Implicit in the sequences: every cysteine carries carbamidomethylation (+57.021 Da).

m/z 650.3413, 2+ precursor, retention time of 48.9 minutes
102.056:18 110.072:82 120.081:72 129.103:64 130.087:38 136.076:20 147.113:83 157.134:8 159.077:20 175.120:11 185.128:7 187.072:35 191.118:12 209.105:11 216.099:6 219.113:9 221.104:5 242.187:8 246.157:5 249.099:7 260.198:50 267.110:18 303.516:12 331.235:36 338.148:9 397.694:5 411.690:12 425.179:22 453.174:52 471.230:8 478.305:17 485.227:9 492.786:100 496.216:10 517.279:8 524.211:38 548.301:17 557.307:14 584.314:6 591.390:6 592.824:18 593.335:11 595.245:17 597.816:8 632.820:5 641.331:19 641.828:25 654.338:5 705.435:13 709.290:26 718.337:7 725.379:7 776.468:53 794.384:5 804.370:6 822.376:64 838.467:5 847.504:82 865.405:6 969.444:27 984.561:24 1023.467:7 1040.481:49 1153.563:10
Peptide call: DAEHAANLFALK (prob. 0.99)
Modifications: none; Precursor error: +4.7 ppm; Bond coverage: 11 of 11; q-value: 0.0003; Protein: Homocysteine synthase (KB449_21880, A0ABT6TLA0); Residues whose order the peaks leave open: none
Identified fragments: [(147.113, "y1"), (260.198, "y2"), (331.235, "y3"), (478.305, "y4"), (591.390, "y5"), (705.435, "y6"), (776.468, "y7"), (847.504, "y8"), (984.561, "y9"), (492.786, "y9++"), (557.307, "y10++"), (592.824, "y11++"), (187.072, "b2"), (453.174, "b4"), (524.211, "b5"), (595.245, "b6"), (709.290, "b7"), (822.376, "b8"), (411.690, "b8++"), (969.444, "b9"), (485.227, "b9++"), (1040.481, "b10"), (1153.563, "b11"), (129.103, "y1-H2O"), (130.087, "y1-NH3"), (242.187, "y2-H2O"), (548.301, "y10-H2O++"), (584.314, "y11-NH3++"), (804.370, "b8-H2O"), (159.077, "a2"), (425.179, "a4"), (496.216, "a5"), (794.384, "a8"), (641.331, "precursor-H2O++"), (641.828, "precursor-NH3++"), (157.134, "internal AL-CO"), (185.128, "internal AL"), (191.118, "internal FA-CO"), (209.105, "internal HA"), (219.113, "internal FA"), (249.099, "internal EH-H2O"), (267.110, "internal EH"), (338.148, "internal AEH"), (102.056, "imm. E"), (110.072, "imm. H"), (120.081, "imm. F")]

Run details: Organism: Cohnella sp. A xanthan-degrading Cohnella sp. isolate from spoiled food thickener was grown on LB, glucose mineral medium or xanthan mineral medium. Culture supernatant secretomes (three biological replicates per medium) were compared by label-free proteomics to find xanthan-induced enzymes, leading to the xanthanase CspXan9 and its novel CBM66 xanthan-binding module. Sample details: strain: 56 VKM B-36720; genome: JAZDQE000000000; material: culture supernatant (secretome); extract: in-gel tryptic digest. The digest was prepared with trypsin. Recorded with HCD fragmentation (instrument: Q Exactive HF).